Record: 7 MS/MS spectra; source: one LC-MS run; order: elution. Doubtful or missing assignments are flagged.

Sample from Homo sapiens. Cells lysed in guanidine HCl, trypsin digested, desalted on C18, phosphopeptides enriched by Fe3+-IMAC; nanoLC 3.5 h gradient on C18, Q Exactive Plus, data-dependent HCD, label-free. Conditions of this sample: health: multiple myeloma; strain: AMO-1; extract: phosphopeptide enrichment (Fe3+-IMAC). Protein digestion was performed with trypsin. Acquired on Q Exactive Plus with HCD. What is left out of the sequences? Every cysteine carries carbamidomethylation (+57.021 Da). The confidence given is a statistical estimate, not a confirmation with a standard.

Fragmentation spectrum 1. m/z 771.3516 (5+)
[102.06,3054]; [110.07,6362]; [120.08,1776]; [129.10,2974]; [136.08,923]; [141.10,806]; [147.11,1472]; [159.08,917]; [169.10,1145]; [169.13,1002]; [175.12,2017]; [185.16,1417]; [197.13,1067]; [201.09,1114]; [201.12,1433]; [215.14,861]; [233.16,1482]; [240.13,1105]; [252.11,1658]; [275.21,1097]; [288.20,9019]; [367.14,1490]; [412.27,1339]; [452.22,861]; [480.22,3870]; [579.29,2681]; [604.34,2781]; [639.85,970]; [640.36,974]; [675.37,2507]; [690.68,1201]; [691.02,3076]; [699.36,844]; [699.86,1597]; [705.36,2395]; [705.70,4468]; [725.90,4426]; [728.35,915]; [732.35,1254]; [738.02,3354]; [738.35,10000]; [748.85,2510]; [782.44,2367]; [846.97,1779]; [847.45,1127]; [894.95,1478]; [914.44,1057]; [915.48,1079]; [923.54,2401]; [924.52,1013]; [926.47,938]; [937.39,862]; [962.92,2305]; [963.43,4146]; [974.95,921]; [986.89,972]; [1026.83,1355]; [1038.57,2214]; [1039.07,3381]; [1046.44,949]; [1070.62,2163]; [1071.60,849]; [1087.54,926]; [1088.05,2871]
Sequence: HNDIVDS(ph)DSDAEDRGTLS(ph)AELTAAHFGGGGGLLHKK as its M+2 isotope 0.30; alternatively HNDIVDS(ph)DS(ph)DAEDRGTLSAELTAAHFGGGGGLLHKK as its M+2 isotope 0.20; alternatively HNDIVDSDS(ph)DAEDRGTLS(ph)AELTAAHFGGGGGLLHKK as its M+2 isotope 0.15; alternatively HNDIVDS(ph)DSDAEDRGT(ph)LSAELTAAHFGGGGGLLHKK as its M+2 isotope 0.15; alternatively something else 0.20
Fragment assignments (top candidate):
[102.06,3054] = imm. E; [110.07,6362] = imm. H; [120.08,1776] = imm. F; [129.10,2974] = y1-H2O+; [136.08,923] = ?; [141.10,806] = ?; [147.11,1472] = y1+; [159.08,917] = ?; [169.10,1145] = ?; [169.13,1002] = ?; [175.12,2017] = ?; [185.16,1417] = ?; [197.13,1067] = ?; [201.09,1114] = ?; [201.12,1433] = ?; [215.14,861] = ?; [233.16,1482] = ?; [240.13,1105] = ?; [252.11,1658] = b2+; [275.21,1097] = y2+; [288.20,9019] = ?; [367.14,1490] = b3+; [412.27,1339] = y3+; [452.22,861] = a4+; [480.22,3870] = b4+; [579.29,2681] = b5+; [604.34,2781] = y12++; [639.85,970] = y13++; [640.36,974] = y13++ M+1; [675.37,2507] = y14++; [690.68,1201] = ?; [691.02,3076] = ?; [699.36,844] = ?; [699.86,1597] = ?; [705.36,2395] = ?; [705.70,4468] = ?; [725.90,4426] = y15++; [728.35,915] = ?; [732.35,1254] = ?; [738.02,3354] = ?; [738.35,10000] = ?; [748.85,2510] = ?; [782.44,2367] = y16++; [846.97,1779] = y17++; [847.45,1127] = ?; [894.95,1478] = ?; [914.44,1057] = ?; [915.48,1079] = ?; [923.54,2401] = y10+; [924.52,1013] = ?; [926.47,938] = ?; [937.39,862] = ?; [962.92,2305] = ?; [963.43,4146] = ?; [974.95,921] = ?; [986.89,972] = ?; [1026.83,1355] = ?; [1038.57,2214] = ?; [1039.07,3381] = ?; [1046.44,949] = ?; [1070.62,2163] = y11+; [1071.60,849] = ?; [1087.54,926] = ?; [1088.05,2871] = ?

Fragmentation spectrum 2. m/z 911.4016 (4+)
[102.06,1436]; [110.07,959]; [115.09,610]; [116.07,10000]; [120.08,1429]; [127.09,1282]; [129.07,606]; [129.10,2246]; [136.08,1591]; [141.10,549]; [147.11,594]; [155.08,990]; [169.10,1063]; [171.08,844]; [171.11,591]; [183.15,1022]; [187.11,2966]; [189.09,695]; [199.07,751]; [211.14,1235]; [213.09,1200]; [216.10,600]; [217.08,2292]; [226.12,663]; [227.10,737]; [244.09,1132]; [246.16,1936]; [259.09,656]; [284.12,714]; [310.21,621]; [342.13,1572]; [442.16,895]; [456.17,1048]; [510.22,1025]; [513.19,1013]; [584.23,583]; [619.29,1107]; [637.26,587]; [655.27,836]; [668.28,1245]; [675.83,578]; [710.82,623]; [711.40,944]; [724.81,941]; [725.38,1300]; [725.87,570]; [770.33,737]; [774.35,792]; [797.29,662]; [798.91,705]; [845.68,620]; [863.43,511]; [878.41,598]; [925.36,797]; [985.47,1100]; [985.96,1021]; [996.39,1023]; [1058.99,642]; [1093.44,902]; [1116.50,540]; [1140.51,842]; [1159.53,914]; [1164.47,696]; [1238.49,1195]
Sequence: SGSGPS(ph)LKGEEEPLVASEDGAVDAPAPDEPEGGDGAAP as its M+1 isotope 0.30; alternatively SGS(ph)GPSLKGEEEPLVASEDGAVDAPAPDEPEGGDGAAP as its M+1 isotope 0.20; alternatively S(ph)GSGPSLKGEEEPLVASEDGAVDAPAPDEPEGGDGAAP as its M+1 isotope 0.10; alternatively something else 0.40
Fragment assignments (top candidate):
[102.06,1436] = imm. E; [110.07,959] = ?; [115.09,610] = ?; [116.07,10000] = y1+; [120.08,1429] = ?; [127.09,1282] = ?; [129.07,606] = ?; [129.10,2246] = ?; [136.08,1591] = ?; [141.10,549] = ?; [147.11,594] = ?; [155.08,990] = ?; [169.10,1063] = y2-H2O+; [171.08,844] = ?; [171.11,591] = ?; [183.15,1022] = ?; [187.11,2966] = y2+; [189.09,695] = ?; [199.07,751] = ?; [211.14,1235] = ?; [213.09,1200] = ?; [216.10,600] = ?; [217.08,2292] = ?; [226.12,663] = ?; [227.10,737] = ?; [244.09,1132] = int DGA; [246.16,1936] = ?; [259.09,656] = ?; [284.12,714] = int DAP; [310.21,621] = int PLV; [342.13,1572] = int PDE; [442.16,895] = ?; [456.17,1048] = int PEGGD; [510.22,1025] = int PAPDE; [513.19,1013] = int PEGGDG; [584.23,583] = ?; [619.29,1107] = b13-H3PO4++; [637.26,587] = ?; [655.27,836] = y8-H2O+; [668.28,1245] = b13++; [675.83,578] = b14-H3PO4++; [710.82,623] = ?; [711.40,944] = ?; [724.81,941] = b14++; [725.38,1300] = ?; [725.87,570] = ?; [770.33,737] = y9+; [774.35,792] = b15++; [797.29,662] = ?; [798.91,705] = ?; [845.68,620] = ?; [863.43,511] = ?; [878.41,598] = ?; [925.36,797] = ?; [985.47,1100] = ?; [985.96,1021] = ?; [996.39,1023] = y11-H2O+; [1058.99,642] = ?; [1093.44,902] = y12-H2O+; [1116.50,540] = ?; [1140.51,842] = b12-H3PO4+; [1159.53,914] = ?; [1164.47,696] = y13-H2O+; [1238.49,1195] = b12+

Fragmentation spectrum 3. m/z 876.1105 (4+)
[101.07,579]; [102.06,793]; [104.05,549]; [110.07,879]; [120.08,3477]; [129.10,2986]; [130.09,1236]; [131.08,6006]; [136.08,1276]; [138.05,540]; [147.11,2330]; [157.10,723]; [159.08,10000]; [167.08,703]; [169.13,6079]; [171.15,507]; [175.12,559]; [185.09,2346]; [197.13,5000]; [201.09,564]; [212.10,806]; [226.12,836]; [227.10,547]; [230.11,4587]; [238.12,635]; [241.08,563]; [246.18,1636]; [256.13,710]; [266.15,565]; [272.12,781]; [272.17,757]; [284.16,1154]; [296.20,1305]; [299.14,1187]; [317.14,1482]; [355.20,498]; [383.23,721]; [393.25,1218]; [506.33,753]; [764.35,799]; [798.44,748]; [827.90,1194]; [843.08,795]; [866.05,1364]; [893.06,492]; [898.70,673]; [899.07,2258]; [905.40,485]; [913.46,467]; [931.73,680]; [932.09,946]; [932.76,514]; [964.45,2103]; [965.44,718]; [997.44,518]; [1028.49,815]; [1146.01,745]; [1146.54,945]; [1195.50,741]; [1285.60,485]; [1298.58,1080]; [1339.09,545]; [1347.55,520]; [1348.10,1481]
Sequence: not identified

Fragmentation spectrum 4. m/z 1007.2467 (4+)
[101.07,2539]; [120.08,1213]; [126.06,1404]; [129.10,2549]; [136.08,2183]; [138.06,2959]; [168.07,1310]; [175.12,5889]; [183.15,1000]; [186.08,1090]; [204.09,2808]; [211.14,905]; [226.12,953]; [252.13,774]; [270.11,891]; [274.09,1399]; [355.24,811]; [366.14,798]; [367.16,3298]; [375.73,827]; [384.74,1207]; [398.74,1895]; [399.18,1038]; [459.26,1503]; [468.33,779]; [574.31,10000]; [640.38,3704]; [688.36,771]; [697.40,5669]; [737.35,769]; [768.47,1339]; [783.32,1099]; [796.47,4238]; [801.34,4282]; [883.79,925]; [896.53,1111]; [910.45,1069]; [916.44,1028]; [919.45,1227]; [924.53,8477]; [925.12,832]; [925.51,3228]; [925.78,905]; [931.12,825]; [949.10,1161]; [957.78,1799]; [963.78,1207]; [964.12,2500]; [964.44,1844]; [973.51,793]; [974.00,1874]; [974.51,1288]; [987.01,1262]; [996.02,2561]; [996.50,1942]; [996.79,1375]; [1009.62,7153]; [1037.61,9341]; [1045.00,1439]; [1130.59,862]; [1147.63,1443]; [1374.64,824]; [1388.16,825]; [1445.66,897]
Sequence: RVVLGDGVQLPPGDYSTT(ph)PGGTLFS(ph)TTPGGTRIIYDR as its M+2 isotope 0.20; alternatively RVVLGDGVQLPPGDYSTT(ph)PGGTLFSTT(ph)PGGTRIIYDR as its M+2 isotope 0.15; alternatively RVVLGDGVQLPPGDYS(ph)TTPGGTLFS(ph)TTPGGTRIIYDR as its M+2 isotope 0.10; alternatively RVVLGDGVQLPPGDYSTT(ph)PGGT(ph)LFSTTPGGTRIIYDR as its M+2 isotope 0.10; alternatively something else 0.45
Fragment assignments (top candidate):
[101.07,2539] = imm. Q; [120.08,1213] = b2-NH3++; [126.06,1404] = ?; [129.10,2549] = ?; [136.08,2183] = imm. Y; [138.06,2959] = ?; [168.07,1310] = ?; [175.12,5889] = y1+; [183.15,1000] = int LP-CO; [186.08,1090] = ?; [204.09,2808] = ?; [211.14,905] = int LP; [226.12,953] = ?; [252.13,774] = int PPG; [270.11,891] = int PGD; [274.09,1399] = ?; [355.24,811] = b3+; [366.14,798] = ?; [367.16,3298] = int PPGD; [375.73,827] = ?; [384.74,1207] = ?; [398.74,1895] = b8++; [399.18,1038] = ?; [459.26,1503] = ?; [468.33,779] = b4+; [574.31,10000] = y10++; [640.38,3704] = b6+; [688.36,771] = ?; [697.40,5669] = b7+; [737.35,769] = ?; [768.47,1339] = a8+; [783.32,1099] = ?; [796.47,4238] = b8+; [801.34,4282] = ?; [883.79,925] = ?; [896.53,1111] = a9+; [910.45,1069] = ?; [916.44,1028] = ?; [919.45,1227] = ?; [924.53,8477] = b9+; [925.12,832] = ?; [925.51,3228] = ?; [925.78,905] = ?; [931.12,825] = ?; [949.10,1161] = ?; [957.78,1799] = ?; [963.78,1207] = ?; [964.12,2500] = ?; [964.44,1844] = ?; [973.51,793] = ?; [974.00,1874] = ?; [974.51,1288] = ?; [987.01,1262] = ?; [996.02,2561] = y19-H3PO4++; [996.50,1942] = ?; [996.79,1375] = ?; [1009.62,7153] = a10+; [1037.61,9341] = b10+; [1045.00,1439] = y19++; [1130.59,862] = y10-NH3+; [1147.63,1443] = y10+; [1374.64,824] = ?; [1388.16,825] = ?; [1445.66,897] = ?

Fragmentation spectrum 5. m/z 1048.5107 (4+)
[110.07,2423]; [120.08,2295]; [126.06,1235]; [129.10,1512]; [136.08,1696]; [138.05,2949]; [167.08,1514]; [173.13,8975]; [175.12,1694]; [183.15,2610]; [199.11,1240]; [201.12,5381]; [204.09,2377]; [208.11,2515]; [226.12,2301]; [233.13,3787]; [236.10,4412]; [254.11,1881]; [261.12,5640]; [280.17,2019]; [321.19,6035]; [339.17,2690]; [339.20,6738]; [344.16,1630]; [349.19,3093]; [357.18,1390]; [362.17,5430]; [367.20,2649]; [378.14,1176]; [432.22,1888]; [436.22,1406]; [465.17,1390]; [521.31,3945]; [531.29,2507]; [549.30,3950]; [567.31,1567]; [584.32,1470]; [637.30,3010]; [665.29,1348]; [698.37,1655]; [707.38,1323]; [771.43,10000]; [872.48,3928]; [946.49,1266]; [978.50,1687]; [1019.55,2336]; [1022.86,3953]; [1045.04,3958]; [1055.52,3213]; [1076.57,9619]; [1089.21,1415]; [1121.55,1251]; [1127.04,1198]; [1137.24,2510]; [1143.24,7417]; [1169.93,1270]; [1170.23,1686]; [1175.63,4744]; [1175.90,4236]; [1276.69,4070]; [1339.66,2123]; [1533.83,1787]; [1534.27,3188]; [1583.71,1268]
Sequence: TVSS(ph)PIPYTPSPSSSRPIS(ph)PGLSYASHTVGFTPPTSLTR as its M+1 isotope 0.30; alternatively TVSSPIPYTPS(ph)PSSSRPIS(ph)PGLSYASHTVGFTPPTSLTR as its M+1 isotope 0.20; alternatively TVS(ph)SPIPYTPS(ph)PSSSRPISPGLSYASHTVGFTPPTSLTR as its M+1 isotope 0.05; alternatively TVS(ph)SPIPYTPSPSSSRPIS(ph)PGLSYASHTVGFTPPTSLTR as its M+1 isotope 0.05; alternatively something else 0.40
Fragment assignments (top candidate):
[110.07,2423] = imm. H; [120.08,2295] = imm. F; [126.06,1235] = ?; [129.10,1512] = ?; [136.08,1696] = imm. Y; [138.05,2949] = ?; [167.08,1514] = ?; [173.13,8975] = a2+; [175.12,1694] = y1+; [183.15,2610] = ?; [199.11,1240] = int TP; [201.12,5381] = b2+; [204.09,2377] = ?; [208.11,2515] = ?; [226.12,2301] = ?; [233.13,3787] = int PY-CO; [236.10,4412] = ?; [254.11,1881] = ?; [261.12,5640] = int PY; [280.17,2019] = y5-H2O++; [321.19,6035] = ?; [339.17,2690] = ?; [339.20,6738] = ?; [344.16,1630] = int PYT-H2O; [349.19,3093] = ?; [357.18,1390] = b4-H3PO4+; [362.17,5430] = int PYT; [367.20,2649] = ?; [378.14,1176] = int S(ph)PI; [432.22,1888] = ?; [436.22,1406] = ?; [465.17,1390] = int SS(ph)PI; [521.31,3945] = ?; [531.29,2507] = ?; [549.30,3950] = ?; [567.31,1567] = b6-H3PO4+; [584.32,1470] = ?; [637.30,3010] = a6+; [665.29,1348] = b6+; [698.37,1655] = y13-H2O++; [707.38,1323] = y13++; [771.43,10000] = y7+; [872.48,3928] = y8+; [946.49,1266] = ?; [978.50,1687] = ?; [1019.55,2336] = y9+; [1022.86,3953] = ?; [1045.04,3958] = y20++; [1055.52,3213] = y30+++; [1076.57,9619] = y10+; [1089.21,1415] = y31+++; [1121.55,1251] = ?; [1127.04,1198] = ?; [1137.24,2510] = ?; [1143.24,7417] = ?; [1169.93,1270] = ?; [1170.23,1686] = ?; [1175.63,4744] = y11+; [1175.90,4236] = y33+++; [1276.69,4070] = y12+; [1339.66,2123] = ?; [1533.83,1787] = ?; [1534.27,3188] = y29++; [1583.71,1268] = ?

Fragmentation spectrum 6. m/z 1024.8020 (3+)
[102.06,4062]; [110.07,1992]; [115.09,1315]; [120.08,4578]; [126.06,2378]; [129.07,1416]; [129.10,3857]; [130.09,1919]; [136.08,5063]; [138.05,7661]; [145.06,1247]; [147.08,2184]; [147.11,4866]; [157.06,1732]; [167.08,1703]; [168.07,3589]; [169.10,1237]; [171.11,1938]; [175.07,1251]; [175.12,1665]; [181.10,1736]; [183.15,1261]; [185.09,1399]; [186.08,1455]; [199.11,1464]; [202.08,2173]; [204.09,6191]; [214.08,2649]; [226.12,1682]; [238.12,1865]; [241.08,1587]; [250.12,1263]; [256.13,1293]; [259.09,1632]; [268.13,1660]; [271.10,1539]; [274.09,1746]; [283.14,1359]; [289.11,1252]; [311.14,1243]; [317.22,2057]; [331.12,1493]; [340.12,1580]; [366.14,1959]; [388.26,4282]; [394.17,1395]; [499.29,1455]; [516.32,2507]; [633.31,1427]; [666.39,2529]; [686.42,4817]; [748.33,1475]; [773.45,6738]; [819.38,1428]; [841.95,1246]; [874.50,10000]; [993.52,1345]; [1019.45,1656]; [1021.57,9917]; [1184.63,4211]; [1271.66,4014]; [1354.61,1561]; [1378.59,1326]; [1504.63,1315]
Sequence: SSGGSGGGPLSHFYSGS(ph)PTSYFTSGLQAGLK as its M+1 isotope 0.40; alternatively SSGGSGGGPLS(ph)HFYSGSPTSYFTSGLQAGLK as its M+1 isotope 0.25; alternatively SSGGSGGGPLSHFYS(ph)GSPTSYFTSGLQAGLK as its M+1 isotope 0.15; alternatively something else 0.20
Fragment assignments (top candidate):
[102.06,4062] = ?; [110.07,1992] = imm. H; [115.09,1315] = ?; [120.08,4578] = imm. F; [126.06,2378] = ?; [129.07,1416] = int AG; [129.10,3857] = y1-H2O+; [130.09,1919] = y1-NH3+; [136.08,5063] = imm. Y; [138.05,7661] = ?; [145.06,1247] = int SG; [147.08,2184] = a2+; [147.11,4866] = y1+; [157.06,1732] = b2-H2O+; [167.08,1703] = ?; [168.07,3589] = ?; [169.10,1237] = ?; [171.11,1938] = int GL; [175.07,1251] = b2+; [175.12,1665] = ?; [181.10,1736] = int PT-H2O; [183.15,1261] = ?; [185.09,1399] = ?; [186.08,1455] = ?; [199.11,1464] = int PT; [202.08,2173] = int SGG; [204.09,6191] = ?; [214.08,2649] = b3-H2O+; [226.12,1682] = ?; [238.12,1865] = ?; [241.08,1587] = ?; [250.12,1263] = ?; [256.13,1293] = ?; [259.09,1632] = ?; [268.13,1660] = ?; [271.10,1539] = b4-H2O+; [274.09,1746] = ?; [283.14,1359] = int FY-CO; [289.11,1252] = b4+; [311.14,1243] = int FY; [317.22,2057] = y3+; [331.12,1493] = ?; [340.12,1580] = ?; [366.14,1959] = ?; [388.26,4282] = y4+; [394.17,1395] = ?; [499.29,1455] = y5-NH3+; [516.32,2507] = y5+; [633.31,1427] = ?; [666.39,2529] = ?; [686.42,4817] = y7+; [748.33,1475] = ?; [773.45,6738] = y8+; [819.38,1428] = ?; [841.95,1246] = ?; [874.50,10000] = y9+; [993.52,1345] = ?; [1019.45,1656] = ?; [1021.57,9917] = y10+; [1184.63,4211] = y11+; [1271.66,4014] = y12+; [1354.61,1561] = ?; [1378.59,1326] = ?; [1504.63,1315] = b17-H3PO4+

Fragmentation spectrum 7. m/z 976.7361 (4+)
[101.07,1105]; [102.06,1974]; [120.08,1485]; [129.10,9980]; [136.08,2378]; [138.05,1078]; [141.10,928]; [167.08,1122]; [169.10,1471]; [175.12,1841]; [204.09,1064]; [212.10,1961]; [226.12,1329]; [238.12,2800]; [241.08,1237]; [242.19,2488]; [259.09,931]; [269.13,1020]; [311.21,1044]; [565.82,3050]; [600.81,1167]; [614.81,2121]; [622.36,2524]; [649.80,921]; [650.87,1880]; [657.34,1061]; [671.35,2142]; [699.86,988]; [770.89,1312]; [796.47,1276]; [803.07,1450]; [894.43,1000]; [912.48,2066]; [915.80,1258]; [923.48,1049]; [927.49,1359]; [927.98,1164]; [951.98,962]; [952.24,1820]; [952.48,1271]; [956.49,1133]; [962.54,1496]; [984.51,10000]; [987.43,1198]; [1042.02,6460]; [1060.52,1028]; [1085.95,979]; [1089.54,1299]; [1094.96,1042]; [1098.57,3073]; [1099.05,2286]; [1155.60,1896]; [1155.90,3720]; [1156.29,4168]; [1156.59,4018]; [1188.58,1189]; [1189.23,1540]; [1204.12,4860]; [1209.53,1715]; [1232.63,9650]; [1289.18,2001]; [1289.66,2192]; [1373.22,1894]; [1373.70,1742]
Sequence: LKS(ph)ISREPS(ph)PALGPNLDGSGLLPRPIFYCSFPTR as its M+1 isotope 0.60; alternatively LKSIS(ph)REPS(ph)PALGPNLDGSGLLPRPIFYCSFPTR as its M+1 isotope 0.30
Source protein: E3 ubiquitin-protein ligase TRIM56 (TRIM56, Q9BRZ2)
Fragment assignments (top candidate):
[101.07,1105] = ?; [102.06,1974] = imm. E; [120.08,1485] = imm. F; [129.10,9980] = ?; [136.08,2378] = imm. Y; [138.05,1078] = ?; [141.10,928] = int PA-CO; [167.08,1122] = ?; [169.10,1471] = int PA; [175.12,1841] = y1+; [204.09,1064] = ?; [212.10,1961] = int PN; [226.12,1329] = ?; [238.12,2800] = ?; [241.08,1237] = ?; [242.19,2488] = b2+; [259.09,931] = ?; [269.13,1020] = int GPN; [311.21,1044] = b3-H3PO4+; [565.82,3050] = ?; [600.81,1167] = ?; [614.81,2121] = b11-H3PO4++; [622.36,2524] = ?; [649.80,921] = ?; [650.87,1880] = ?; [657.34,1061] = ?; [671.35,2142] = b12-H3PO4++; [699.86,988] = b13-H3PO4++; [770.89,1312] = y12++; [796.47,1276] = b7-H3PO4+; [803.07,1450] = y21+++; [894.43,1000] = b7+; [912.48,2066] = y15++; [915.80,1258] = y25+++; [923.48,1049] = ?; [927.49,1359] = ?; [927.98,1164] = ?; [951.98,962] = precursor-H3PO4++++; [952.24,1820] = ?; [952.48,1271] = ?; [956.49,1133] = ?; [962.54,1496] = ?; [984.51,10000] = y17++; [987.43,1198] = ?; [1042.02,6460] = y18++; [1060.52,1028] = b9-H3PO4+; [1085.95,979] = ?; [1089.54,1299] = y19-H2O++; [1094.96,1042] = ?; [1098.57,3073] = y19++; [1099.05,2286] = ?; [1155.60,1896] = y20++; [1155.90,3720] = ?; [1156.29,4168] = ?; [1156.59,4018] = ?; [1188.58,1189] = ?; [1189.23,1540] = ?; [1204.12,4860] = y21++; [1209.53,1715] = ?; [1232.63,9650] = y22++; [1289.18,2001] = y23++; [1289.66,2192] = ?; [1373.22,1894] = y25++; [1373.70,1742] = ?